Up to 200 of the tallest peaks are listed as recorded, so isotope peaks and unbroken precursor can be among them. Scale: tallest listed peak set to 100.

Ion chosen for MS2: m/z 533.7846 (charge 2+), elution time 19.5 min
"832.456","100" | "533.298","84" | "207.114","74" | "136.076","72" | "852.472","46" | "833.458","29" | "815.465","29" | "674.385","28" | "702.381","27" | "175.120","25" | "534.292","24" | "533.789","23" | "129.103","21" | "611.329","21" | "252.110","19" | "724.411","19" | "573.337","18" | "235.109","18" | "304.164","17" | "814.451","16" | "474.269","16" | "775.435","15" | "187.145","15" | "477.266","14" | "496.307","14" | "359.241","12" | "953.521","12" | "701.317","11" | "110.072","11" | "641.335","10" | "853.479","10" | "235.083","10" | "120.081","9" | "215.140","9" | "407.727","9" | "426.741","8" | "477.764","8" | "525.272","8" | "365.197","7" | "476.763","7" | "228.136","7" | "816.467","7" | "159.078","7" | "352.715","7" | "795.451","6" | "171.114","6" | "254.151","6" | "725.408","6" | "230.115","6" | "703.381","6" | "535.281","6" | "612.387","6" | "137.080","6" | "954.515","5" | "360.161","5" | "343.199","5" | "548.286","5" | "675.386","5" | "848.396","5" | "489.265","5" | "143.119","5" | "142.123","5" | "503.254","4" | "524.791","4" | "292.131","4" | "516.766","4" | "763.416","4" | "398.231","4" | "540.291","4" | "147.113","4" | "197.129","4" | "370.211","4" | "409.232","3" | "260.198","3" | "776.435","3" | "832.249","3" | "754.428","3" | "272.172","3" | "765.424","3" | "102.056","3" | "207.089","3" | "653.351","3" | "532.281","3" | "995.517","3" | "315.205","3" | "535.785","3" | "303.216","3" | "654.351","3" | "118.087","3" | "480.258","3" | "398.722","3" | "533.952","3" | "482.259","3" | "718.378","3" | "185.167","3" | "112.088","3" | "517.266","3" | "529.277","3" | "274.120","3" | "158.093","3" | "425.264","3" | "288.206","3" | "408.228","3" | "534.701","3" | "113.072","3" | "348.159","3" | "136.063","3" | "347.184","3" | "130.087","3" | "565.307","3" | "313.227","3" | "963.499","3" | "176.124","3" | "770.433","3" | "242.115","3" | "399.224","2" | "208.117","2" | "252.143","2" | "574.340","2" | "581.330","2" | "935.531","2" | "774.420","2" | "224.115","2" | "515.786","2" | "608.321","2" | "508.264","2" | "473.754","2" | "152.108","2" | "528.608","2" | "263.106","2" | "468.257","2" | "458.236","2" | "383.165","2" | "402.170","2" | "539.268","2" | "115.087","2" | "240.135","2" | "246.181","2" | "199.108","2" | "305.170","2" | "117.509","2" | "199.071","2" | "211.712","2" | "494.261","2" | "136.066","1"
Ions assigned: y(1) +R 175.120 | y(2) +L 288.206 | y(3) +A 359.241 | y(4) +D 474.269 | y(5) +V 573.337 | y(6) +T 674.385 | y(7) +T 775.435 | y(8) +G 832.456 | y(9) +Y 995.517 | b(2) +AY 235.109 | b(3) +G 292.131 | y(1)-NH3 158.093 | y(8)-H2O 814.451 | y(8)-H2O^2 407.727 | b(3)-H2O 274.120 | a(2) 207.114 | prec-NH3^2 525.272 | internal GT 159.078 | internal VDAL 399.224 | R-NH3 immonium 112.088 | Y immonium 136.076 | Y immonium isotope 137.080 | y(1) isotope 176.124 | a(2) isotope 208.117 | y(8)-H2O^2 isotope 408.228 | y(5) isotope 574.340 | y(6) isotope 675.386 | y(7) isotope 776.435 | y(8) isotope 833.458
Rank 1: AYGTTVDALR
Conf.: 0.99
Share of listed intensity explained: 38%
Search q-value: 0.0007
Precursor neutral mass: 1065.555 Da
Order taken from the database: none

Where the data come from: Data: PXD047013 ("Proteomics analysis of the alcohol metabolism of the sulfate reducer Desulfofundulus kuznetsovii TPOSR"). The biological material was derived from Desulfofundulus sp. TPOSR. Sample conditions: strain: TPOSR (DSM 110707); genome: GCF_011393055.1; material: cells; treatment: lactate (20 mM) as electron donor; time: mid-exponential phase. Digestion: trypsin. Which instrument and fragmentation? Orbitrap Exploris 480 and HCD.